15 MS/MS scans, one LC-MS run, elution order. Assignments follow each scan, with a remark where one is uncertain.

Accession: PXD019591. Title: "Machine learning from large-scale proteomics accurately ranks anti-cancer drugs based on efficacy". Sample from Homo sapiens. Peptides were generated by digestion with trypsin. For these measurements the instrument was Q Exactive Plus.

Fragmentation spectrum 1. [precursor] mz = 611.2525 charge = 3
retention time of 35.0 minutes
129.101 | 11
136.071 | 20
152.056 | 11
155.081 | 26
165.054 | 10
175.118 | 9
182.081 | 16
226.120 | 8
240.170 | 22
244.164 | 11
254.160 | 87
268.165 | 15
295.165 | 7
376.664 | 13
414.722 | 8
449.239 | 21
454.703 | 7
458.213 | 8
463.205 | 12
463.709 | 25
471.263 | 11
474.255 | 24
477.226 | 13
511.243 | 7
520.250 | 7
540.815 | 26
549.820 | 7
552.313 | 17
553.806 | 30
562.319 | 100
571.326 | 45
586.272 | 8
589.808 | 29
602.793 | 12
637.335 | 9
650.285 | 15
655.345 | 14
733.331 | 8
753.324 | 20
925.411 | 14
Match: RWDQTADQT[Phospho]PGAT[Phospho]PK - fair, 80%; else RWDQT[Phospho]ADQTPGAT[Phospho]PK - speculative, 5%
Same sequence; the site is what is uncertain.
Source protein: Splicing factor 3B subunit 1 (SF3B1, O75533)
Observed mass: 1830.736 Da
Ions assigned, assuming the first:
| m/z | ion |
|---|---|
| 129.101 | y1-H2O |
| 244.164 | y2 |
| 458.213 | b3 |
| 552.313 | y6-H3PO4 |
| 586.272 | b4 |
| 650.285 | y6 |
| 733.331 | y7-H3PO4 |

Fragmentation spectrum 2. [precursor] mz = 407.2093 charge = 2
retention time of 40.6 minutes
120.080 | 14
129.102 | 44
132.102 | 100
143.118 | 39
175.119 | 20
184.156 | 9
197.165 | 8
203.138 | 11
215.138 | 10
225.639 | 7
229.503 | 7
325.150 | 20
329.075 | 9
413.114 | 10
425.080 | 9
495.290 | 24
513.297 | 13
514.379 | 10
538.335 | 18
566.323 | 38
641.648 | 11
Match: KITS[Phospho]TAL - tentative, 45%; else KITST[Phospho]AL - speculative, 25%; else KIT[Phospho]STAL - speculative, 20%
Same sequence; the site is what is uncertain.
Source protein: Ribosomal protein S6 kinase alpha-3 (RPS6KA3, P51812)
Observed mass: 812.404 Da
Ions assigned, assuming the first:
| m/z | ion |
|---|---|
| 132.102 | y1 |
| 203.138 | y2 |
| 513.297 | b5-H3PO4 |

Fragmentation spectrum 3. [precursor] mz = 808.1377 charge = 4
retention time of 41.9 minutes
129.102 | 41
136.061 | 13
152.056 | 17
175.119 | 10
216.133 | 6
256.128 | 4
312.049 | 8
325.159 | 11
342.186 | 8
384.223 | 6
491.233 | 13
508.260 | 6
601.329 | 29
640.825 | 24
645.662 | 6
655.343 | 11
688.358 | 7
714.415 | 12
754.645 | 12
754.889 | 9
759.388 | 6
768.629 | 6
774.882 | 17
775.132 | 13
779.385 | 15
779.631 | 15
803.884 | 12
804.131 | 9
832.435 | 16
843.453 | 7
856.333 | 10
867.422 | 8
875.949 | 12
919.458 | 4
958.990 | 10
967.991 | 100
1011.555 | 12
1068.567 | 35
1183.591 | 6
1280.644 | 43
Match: QGRPS[Phospho]PTS[Phospho]PVKPSSPASKPDGPAELPLTDR - fair, 80%; else QGRPS[Phospho]PT[Phospho]SPVKPSSPASKPDGPAELPLTDR - speculative, 10%; else QGRPSPT[Phospho]S[Phospho]PVKPSSPASKPDGPAELPLTDR - speculative, 5%
Same sequence; the site is what is uncertain.
Source protein: Rap guanine nucleotide exchange factor 1 (RAPGEF1, Q13905)
Observed mass: 3228.522 Da
Ions assigned, assuming the first:
| m/z | ion |
|---|---|
| 175.119 | y1 |
| 216.133 | int(SK) |
| 256.128 | int(SPA) |
| 325.159 | b3-NH3 |
| 342.186 | b3 |
| 384.223 | int(PASK) |
| 508.260 | b5-H3PO4 |
| 601.329 | y5 |
| 640.825 | y12 2+ |
| 645.662 | y19 3+ |
| 688.358 | y20 3+ |
| 714.415 | y6 |
| 803.884 | precursor-NH3 4+ |
| 804.131 | precursor-NH3 4+ M+1 |
| 832.435 | y16 2+ |
| 843.453 | y7 |
| 875.949 | y17 2+ |
| 919.458 | y18 2+ |
| 958.990 | y19-H2O 2+ |
| 967.991 | y19 2+ |
| 1068.567 | y10 |
| 1183.591 | y11 |
| 1280.644 | y12 |

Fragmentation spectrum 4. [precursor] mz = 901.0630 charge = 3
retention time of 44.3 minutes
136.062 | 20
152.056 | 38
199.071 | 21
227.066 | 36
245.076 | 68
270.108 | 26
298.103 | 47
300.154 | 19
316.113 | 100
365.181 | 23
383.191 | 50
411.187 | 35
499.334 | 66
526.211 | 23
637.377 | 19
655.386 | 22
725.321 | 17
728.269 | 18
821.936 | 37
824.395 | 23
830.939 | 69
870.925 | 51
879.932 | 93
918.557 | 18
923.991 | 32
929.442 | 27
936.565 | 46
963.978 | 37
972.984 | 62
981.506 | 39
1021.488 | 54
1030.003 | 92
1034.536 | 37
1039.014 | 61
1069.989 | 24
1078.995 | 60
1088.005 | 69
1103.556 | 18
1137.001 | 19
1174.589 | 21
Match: EDALDDSVSSSSVHAS[Phospho]PLASS[Phospho]PVRK - fair, 80%; else EDALDDSVSSSSVHAS[Phospho]PLAS[Phospho]SPVRK - speculative, 10%
Same sequence; the site is what is uncertain.
Observed mass: 2700.167 Da
Ions assigned, assuming the first:
| m/z | ion |
|---|---|
| 227.066 | b2-H2O |
| 245.076 | b2 |
| 298.103 | b3-H2O |
| 300.154 | int(DAL) |
| 316.113 | b3 |
| 411.187 | b4-H2O |
| 499.334 | y4 |
| 526.211 | b5-H2O |
| 655.386 | y6-H3PO4 |
| 728.269 | b7-H2O |
| 824.395 | y7 |
| 879.932 | y17-H3PO4 2+ |
| 936.565 | y9-H3PO4 |
| 972.984 | y19-H3PO4 2+ |
| 1034.536 | y9 |
| 1088.005 | y21-H3PO4 2+ |
| 1103.556 | y10-H3PO4 |
| 1137.001 | y21 2+ |
| 1174.589 | y11-H3PO4 |

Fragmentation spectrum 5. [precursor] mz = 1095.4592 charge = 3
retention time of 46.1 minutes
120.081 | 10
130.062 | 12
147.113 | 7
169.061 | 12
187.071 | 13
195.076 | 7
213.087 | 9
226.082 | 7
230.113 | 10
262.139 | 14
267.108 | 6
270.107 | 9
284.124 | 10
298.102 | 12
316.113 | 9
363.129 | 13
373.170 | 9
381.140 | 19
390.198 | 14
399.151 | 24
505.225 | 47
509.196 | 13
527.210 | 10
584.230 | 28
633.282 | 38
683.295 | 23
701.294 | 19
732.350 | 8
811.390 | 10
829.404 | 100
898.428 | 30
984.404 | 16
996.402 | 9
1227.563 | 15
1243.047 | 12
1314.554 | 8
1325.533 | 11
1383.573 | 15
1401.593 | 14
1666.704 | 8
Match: EGETQGVAFEHESPADFQNSQS[Phospho]PVQDQDK - good, 90%
Precursor mass error: -0.6 ppm
Backbone bonds with an ion: 13 of 28
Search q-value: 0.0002
Source protein: RNA-binding protein 6 (RBM6, P78332)
Observed mass: 3283.356 Da
Ions assigned:
| m/z | ion |
|---|---|
| 120.081 | imm. F |
| 147.113 | y1 |
| 169.061 | b2-H2O |
| 187.071 | b2 |
| 230.113 | int(TQ) |
| 262.139 | y2 |
| 267.108 | int(EH) |
| 284.124 | int(PAD) |
| 298.102 | b3-H2O |
| 316.113 | b3 |
| 373.170 | y3-NH3 |
| 390.198 | y3 |
| 399.151 | b4-H2O |
| 505.225 | y4 |
| 527.210 | b5-H2O |
| 584.230 | b6-H2O |
| 633.282 | y5 |
| 683.295 | b7-H2O |
| 701.294 | b13 2+ |
| 732.350 | y6 |
| 811.390 | y7-H2O |
| 829.404 | y7 |
| 898.428 | y8-H3PO4 |
| 996.402 | y8 |
| 1227.563 | y11-H3PO4 |
| 1314.554 | b12 |
| 1325.533 | y11 |
| 1383.573 | b13-H2O |
| 1401.593 | b13 |
| 1666.704 | b16-H2O |

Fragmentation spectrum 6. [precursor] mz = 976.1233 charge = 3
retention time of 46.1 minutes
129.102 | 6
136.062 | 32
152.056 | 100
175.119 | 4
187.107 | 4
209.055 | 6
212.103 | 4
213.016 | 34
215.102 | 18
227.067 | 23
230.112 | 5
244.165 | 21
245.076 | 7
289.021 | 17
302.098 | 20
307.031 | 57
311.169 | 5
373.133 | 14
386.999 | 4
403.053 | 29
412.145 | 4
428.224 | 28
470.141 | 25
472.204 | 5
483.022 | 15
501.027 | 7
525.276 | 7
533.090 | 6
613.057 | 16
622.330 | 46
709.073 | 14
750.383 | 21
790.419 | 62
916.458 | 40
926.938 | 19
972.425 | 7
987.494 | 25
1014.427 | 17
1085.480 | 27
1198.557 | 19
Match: VDEGAGDSAAVASGGAQTLALAGS[Phospho]PAPSGHPK - good, 90%
Precursor mass error: -0.8 ppm
Backbone bonds with an ion: 9 of 31
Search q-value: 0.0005
Source protein: Opioid growth factor receptor (OGFR, Q9NZT2)
Observed mass: 2925.348 Da
Ions assigned:
| m/z | ion |
|---|---|
| 129.102 | y1-H2O |
| 187.107 | a2 |
| 212.103 | int(SAA-H2O) |
| 215.102 | b2 |
| 230.112 | int(SAA) |
| 244.165 | y2 |
| 302.098 | int(DEG) |
| 373.133 | int(DEGA) |
| 472.204 | b5 |
| 525.276 | y5 |
| 622.330 | y6 |
| 790.419 | y8 |
| 916.458 | y10-H3PO4 |
| 972.425 | b11 |
| 987.494 | y11-H3PO4 |
| 1085.480 | y11 |
| 1198.557 | y12 |

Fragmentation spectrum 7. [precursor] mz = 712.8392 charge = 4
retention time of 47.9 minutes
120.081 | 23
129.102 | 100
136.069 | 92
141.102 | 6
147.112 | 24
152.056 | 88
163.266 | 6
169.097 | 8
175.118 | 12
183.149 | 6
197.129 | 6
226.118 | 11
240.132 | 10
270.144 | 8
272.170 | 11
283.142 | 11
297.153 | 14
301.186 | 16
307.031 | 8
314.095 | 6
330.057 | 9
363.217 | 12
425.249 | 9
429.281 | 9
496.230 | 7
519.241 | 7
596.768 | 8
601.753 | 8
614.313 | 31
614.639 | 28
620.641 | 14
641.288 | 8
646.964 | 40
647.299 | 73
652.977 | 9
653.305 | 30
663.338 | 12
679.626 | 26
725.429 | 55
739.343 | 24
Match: KFPISSHLS[Phospho]DLGDVEEDSSPAQKPGK - speculative, 30%; else KFPISS[Phospho]HLSDLGDVEEDSSPAQKPGK - speculative, 30%; else KFPIS[Phospho]SHLSDLGDVEEDSSPAQKPGK - speculative, 20%; else KFPISSHLSDLGDVEEDSS[Phospho]PAQKPGK - speculative, 5%
Same sequence; the site is what is uncertain.
Source protein: Glutamate receptor-interacting protein 1 (GRIP1, Q9Y3R0)
Observed mass: 2847.328 Da
Ions assigned, assuming the first:
| m/z | ion |
|---|---|
| 120.081 | imm. F |
| 129.102 | y1-H2O |
| 147.112 | y1 |
| 297.153 | int(PAQ) |
| 301.186 | y3 |
| 363.217 | y7 2+ |
| 425.249 | int(PAQK) |
| 429.281 | y4 |
| 496.230 | y14 3+ |
| 596.768 | b10 2+ |
| 653.305 | b11 2+ |
| 679.626 | b18 3+ |
| 725.429 | y7 |
| 739.343 | b13 2+ |

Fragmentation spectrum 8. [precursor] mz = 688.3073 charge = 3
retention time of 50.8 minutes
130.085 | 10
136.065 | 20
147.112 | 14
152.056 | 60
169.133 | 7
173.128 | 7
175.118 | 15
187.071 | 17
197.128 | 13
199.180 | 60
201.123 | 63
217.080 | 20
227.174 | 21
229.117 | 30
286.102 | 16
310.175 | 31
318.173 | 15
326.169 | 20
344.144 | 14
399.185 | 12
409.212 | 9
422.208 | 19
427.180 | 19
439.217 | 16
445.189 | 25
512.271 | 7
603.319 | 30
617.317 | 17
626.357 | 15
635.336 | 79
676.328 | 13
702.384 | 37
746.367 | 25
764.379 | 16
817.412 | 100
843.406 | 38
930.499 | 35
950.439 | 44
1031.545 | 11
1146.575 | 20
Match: LLESSLS[Phospho]SSEGEEPVEYK - speculative, 20%; else LLESS[Phospho]LSSSEGEEPVEYK - speculative, 20%; else LLES[Phospho]SLSSSEGEEPVEYK - speculative, 20%; else LLESSLSS[Phospho]SEGEEPVEYK - speculative, 15%
Same sequence; the site is what is uncertain.
Observed mass: 2061.900 Da
Ions assigned, assuming the first:
| m/z | ion |
|---|---|
| 130.085 | y1-NH3 |
| 147.112 | y1 |
| 199.180 | a2 |
| 227.174 | b2 |
| 310.175 | y2 |
| 318.173 | y5 2+ |
| 326.169 | int(EPV) |
| 439.217 | y3 |
| 512.271 | b5-H2O |
| 635.336 | y5 |
| 746.367 | y6-H2O |
| 764.379 | y6 |
| 950.439 | y8 |

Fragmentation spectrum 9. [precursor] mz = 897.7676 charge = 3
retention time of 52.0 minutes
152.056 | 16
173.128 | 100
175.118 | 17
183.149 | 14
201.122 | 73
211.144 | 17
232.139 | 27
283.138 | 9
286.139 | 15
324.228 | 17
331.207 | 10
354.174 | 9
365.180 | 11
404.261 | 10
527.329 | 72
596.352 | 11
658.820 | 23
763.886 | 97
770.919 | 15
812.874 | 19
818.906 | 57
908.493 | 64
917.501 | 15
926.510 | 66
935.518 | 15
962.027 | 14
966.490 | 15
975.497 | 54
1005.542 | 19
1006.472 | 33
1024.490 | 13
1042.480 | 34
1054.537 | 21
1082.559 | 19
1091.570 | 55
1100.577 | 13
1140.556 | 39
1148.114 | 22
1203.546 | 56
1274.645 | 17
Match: SLLGDSAPTLHLNKGT[Phospho]PSQS[Phospho]PVVGR - fair, 80%; else SLLGDSAPT[Phospho]LHLNKGTPSQS[Phospho]PVVGR - speculative, 5%
Same sequence; the site is what is uncertain.
Source protein: Arf-GAP domain and FG repeat-containing protein 1 (AGFG1, P52594)
Observed mass: 2690.281 Da
Ions assigned, assuming the first:
| m/z | ion |
|---|---|
| 173.128 | a2 |
| 175.118 | y1 |
| 201.122 | b2 |
| 232.139 | y2 |
| 286.139 | int(LGD) |
| 331.207 | y3 |
| 527.329 | y5 |
| 596.352 | y6-H3PO4 |
| 908.493 | y9-H3PO4 |
| 975.497 | y18-H3PO4 2+ |
| 1006.472 | y9 |
| 1024.490 | y18 2+ |
| 1054.537 | y20-H3PO4 2+ |
| 1140.556 | y22-H3PO4 2+ |

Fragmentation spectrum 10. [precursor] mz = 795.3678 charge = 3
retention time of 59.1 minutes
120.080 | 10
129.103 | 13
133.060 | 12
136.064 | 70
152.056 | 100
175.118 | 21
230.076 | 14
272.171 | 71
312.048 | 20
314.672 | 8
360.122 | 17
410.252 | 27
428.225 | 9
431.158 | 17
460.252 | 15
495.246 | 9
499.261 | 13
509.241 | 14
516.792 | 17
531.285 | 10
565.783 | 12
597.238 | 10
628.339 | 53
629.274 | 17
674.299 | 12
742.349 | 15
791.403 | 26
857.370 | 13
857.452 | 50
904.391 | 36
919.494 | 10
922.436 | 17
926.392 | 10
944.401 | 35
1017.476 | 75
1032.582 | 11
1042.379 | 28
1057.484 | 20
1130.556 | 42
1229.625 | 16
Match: GRLT[Phospho]PSPDIIVLSDNEASS[Phospho]PR - fair, 70%; else GRLTPS[Phospho]PDIIVLSDNEASS[Phospho]PR - speculative, 15%; else GRLT[Phospho]PSPDIIVLSDNEAS[Phospho]SPR - speculative, 10%
Same sequence; the site is what is uncertain.
Source protein: Transcriptional repressor p66-beta (GATAD2B, Q8WXI9)
Observed mass: 2383.082 Da
Ions assigned, assuming the first:
| m/z | ion |
|---|---|
| 175.118 | y1 |
| 230.076 | int(DN) |
| 272.171 | y2 |
| 410.252 | b4-H3PO4 |
| 428.225 | y4-H3PO4 |
| 460.252 | b9-H3PO4 2+ |
| 499.261 | y5-H3PO4 |
| 509.241 | b9 2+ |
| 516.792 | b10-H3PO4 2+ |
| 565.783 | b10 2+ |
| 597.238 | y5 |
| 674.299 | b6-H2O |
| 742.349 | y7-H3PO4 |
| 857.370 | y8-H3PO4 |
| 904.391 | b8 |
| 919.494 | b9-H3PO4 |
| 944.401 | y9-H3PO4 |
| 1017.476 | b9 |
| 1032.582 | b10-H3PO4 |
| 1042.379 | y9 |
| 1057.484 | y10-H3PO4 |
| 1130.556 | b10 |
| 1229.625 | b11 |

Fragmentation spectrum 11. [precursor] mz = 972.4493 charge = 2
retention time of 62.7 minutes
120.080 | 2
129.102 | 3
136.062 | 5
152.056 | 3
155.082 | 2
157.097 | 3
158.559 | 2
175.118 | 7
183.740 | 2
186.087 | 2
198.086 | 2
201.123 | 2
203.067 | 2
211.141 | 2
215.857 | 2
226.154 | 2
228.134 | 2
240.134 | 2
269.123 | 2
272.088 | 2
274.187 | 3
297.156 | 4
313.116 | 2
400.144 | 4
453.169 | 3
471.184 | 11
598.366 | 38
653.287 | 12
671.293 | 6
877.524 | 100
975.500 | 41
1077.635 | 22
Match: SDS[Phospho]QASLTVPLS[Phospho]PQVVR - fair, 70%; else SDSQAS[Phospho]LTVPLS[Phospho]PQVVR - speculative, 15%; else S[Phospho]DSQASLTVPLS[Phospho]PQVVR - speculative, 10%
Same sequence; the site is what is uncertain.
Source protein: Guanine nucleotide exchange protein SMCR8 (SMCR8, Q8TEV9)
Observed mass: 1942.884 Da
Ions assigned, assuming the first:
| m/z | ion |
|---|---|
| 175.118 | y1 |
| 201.123 | int(SL) |
| 203.067 | b2 |
| 228.134 | int(QV) |
| 272.088 | b3-H3PO4 |
| 274.187 | y2 |
| 400.144 | b4-H3PO4 |
| 471.184 | b5-H3PO4 |
| 598.366 | y5 |
| 671.293 | b7-H3PO4 |
| 877.524 | y8-H3PO4 |
| 975.500 | y8 |
| 1077.635 | y10-H3PO4 |

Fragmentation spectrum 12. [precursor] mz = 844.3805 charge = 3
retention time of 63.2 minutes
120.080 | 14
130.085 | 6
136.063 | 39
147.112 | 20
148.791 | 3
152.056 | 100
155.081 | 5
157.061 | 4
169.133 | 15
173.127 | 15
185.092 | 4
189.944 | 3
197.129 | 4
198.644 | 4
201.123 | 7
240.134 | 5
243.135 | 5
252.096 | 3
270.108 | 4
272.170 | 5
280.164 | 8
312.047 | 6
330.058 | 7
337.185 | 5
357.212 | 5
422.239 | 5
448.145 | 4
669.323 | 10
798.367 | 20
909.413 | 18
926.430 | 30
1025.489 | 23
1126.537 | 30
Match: [Gln->pyro-Glu]-QKS[Phospho]LDSDLSDGPVTVQEFM[Oxidation]EVK - tentative, 40%; else [Gln->pyro-Glu]-QKSLDSDLS[Phospho]DGPVTVQEFM[Oxidation]EVK - speculative, 30%; else [Gln->pyro-Glu]-QKSLDS[Phospho]DLSDGPVTVQEFM[Oxidation]EVK - speculative, 20%
Same sequence; the site is what is uncertain.
Source protein: ARF GTPase-activating protein GIT2 (GIT2, Q14161)
Observed mass: 2530.120 Da
Ions assigned, assuming the first:
| m/z | ion |
|---|---|
| 120.080 | imm. F |
| 130.085 | y1-NH3 |
| 147.112 | y1 |
| 155.081 | b3-H3PO4 2+ |
| 169.133 | int(PV-CO) |
| 173.127 | int(LS-CO) |
| 197.129 | int(PV) |
| 201.123 | int(LS) |
| 240.134 | b2 |
| 252.096 | b4-NH3 2+ |
| 270.108 | int(DGP) |
| 357.212 | y3-H2O |
| 422.239 | b4-H3PO4 |
| 669.323 | y5 |
| 798.367 | y6 |
| 926.430 | y7 |
| 1025.489 | y8 |
| 1126.537 | y9 |

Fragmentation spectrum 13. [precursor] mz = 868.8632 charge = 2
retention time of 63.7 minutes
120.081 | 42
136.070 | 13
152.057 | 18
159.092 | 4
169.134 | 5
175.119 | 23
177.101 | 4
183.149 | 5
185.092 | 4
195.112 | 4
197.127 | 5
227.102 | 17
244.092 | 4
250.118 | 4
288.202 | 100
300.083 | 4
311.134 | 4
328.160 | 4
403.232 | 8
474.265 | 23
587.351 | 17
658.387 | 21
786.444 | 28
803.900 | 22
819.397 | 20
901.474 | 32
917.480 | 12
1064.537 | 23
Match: AGFDS[Phospho]DYDQALADIR - firm, 99%
Precursor mass error: +1.6 ppm
Backbone bonds with an ion: 9 of 14
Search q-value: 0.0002
Source protein: DNA mismatch repair protein Msh6 (MSH6, P52701)
Observed mass: 1735.712 Da
Ions assigned:
| m/z | ion |
|---|---|
| 120.081 | imm. F |
| 175.119 | y1 |
| 244.092 | int(DQ) |
| 288.202 | y2 |
| 403.232 | y3 |
| 474.265 | y4 |
| 587.351 | y5 |
| 658.387 | y6 |
| 786.444 | y7 |
| 901.474 | y8 |
| 1064.537 | y9 |

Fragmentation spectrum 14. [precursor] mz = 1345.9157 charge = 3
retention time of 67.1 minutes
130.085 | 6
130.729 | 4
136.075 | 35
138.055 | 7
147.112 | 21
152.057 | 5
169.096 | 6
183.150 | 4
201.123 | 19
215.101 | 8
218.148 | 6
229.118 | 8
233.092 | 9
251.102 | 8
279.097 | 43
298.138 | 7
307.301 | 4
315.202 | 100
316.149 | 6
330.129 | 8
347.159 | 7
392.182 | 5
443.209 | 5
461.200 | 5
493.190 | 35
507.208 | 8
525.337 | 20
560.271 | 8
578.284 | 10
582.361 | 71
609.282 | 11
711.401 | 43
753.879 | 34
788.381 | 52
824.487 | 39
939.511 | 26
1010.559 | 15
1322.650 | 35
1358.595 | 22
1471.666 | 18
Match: YDVDLSLTTQDTEHDMVISTS[Phospho]PSGGS[Phospho]EADIEGPLPAK - speculative, 30%; else YDVDLSLTTQDTEHDMVIS[Phospho]TSPSGGS[Phospho]EADIEGPLPAK - speculative, 10%; else YDVDLS[Phospho]LTTQDTEHDMVISTSPSGGS[Phospho]EADIEGPLPAK - speculative, 10%; else YDVDLSLTTQDTEHDMVISTS[Phospho]PS[Phospho]GGSEADIEGPLPAK - speculative, 10%
Same sequence; the site is what is uncertain.
Observed mass: 4034.725 Da
Ions assigned, assuming the first:
| m/z | ion |
|---|---|
| 130.085 | y1-NH3 |
| 136.075 | imm. Y |
| 147.112 | y1 |
| 169.096 | int(PA) |
| 201.123 | y2-NH3 |
| 215.101 | int(DV) |
| 218.148 | y2 |
| 229.118 | int(DL) |
| 251.102 | a2 |
| 279.097 | b2 |
| 298.138 | int(DLS-H2O) |
| 315.202 | y3 |
| 316.149 | int(DLS) |
| 330.129 | int(DVD) |
| 443.209 | int(DVDL) |
| 493.190 | b4 |
| 525.337 | y5 |
| 582.361 | y6 |
| 711.401 | y7 |
| 753.879 | y16-H3PO4 2+ |
| 788.381 | b7-H2O |
| 824.487 | y8 |
| 939.511 | y9 |
| 1010.559 | y10 |
| 1322.650 | y14-H3PO4 |

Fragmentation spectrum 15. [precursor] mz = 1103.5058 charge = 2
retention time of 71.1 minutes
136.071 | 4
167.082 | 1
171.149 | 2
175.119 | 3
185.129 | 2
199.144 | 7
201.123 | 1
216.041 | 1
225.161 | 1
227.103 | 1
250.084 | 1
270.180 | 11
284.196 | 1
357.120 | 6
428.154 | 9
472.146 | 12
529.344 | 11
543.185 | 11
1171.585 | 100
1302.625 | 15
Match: VVALY[Phospho]DYMPMNANDLQLR - fair, 70%; else VVALYDY[Phospho]MPMNANDLQLR - speculative, 20%
Same sequence; the site is what is uncertain.
Source protein: Tyrosine-protein kinase BTK (BTK, Q06187)
Observed mass: 2204.997 Da
Ions assigned, assuming the first:
| m/z | ion |
|---|---|
| 171.149 | a2 |
| 175.119 | y1 |
| 185.129 | int(AL) |
| 199.144 | b2 |
| 216.041 | imm. Y(ph) |
| 270.180 | b3 |
| 284.196 | int(VAL) |
| 357.120 | int(LY[Phospho]) |
| 428.154 | int(ALY[Phospho]) |
| 472.146 | int(LY[Phospho]D) |
| 529.344 | y4 |
| 543.185 | int(ALY[Phospho]D) |
| 1171.585 | y10 |
| 1302.625 | y11 |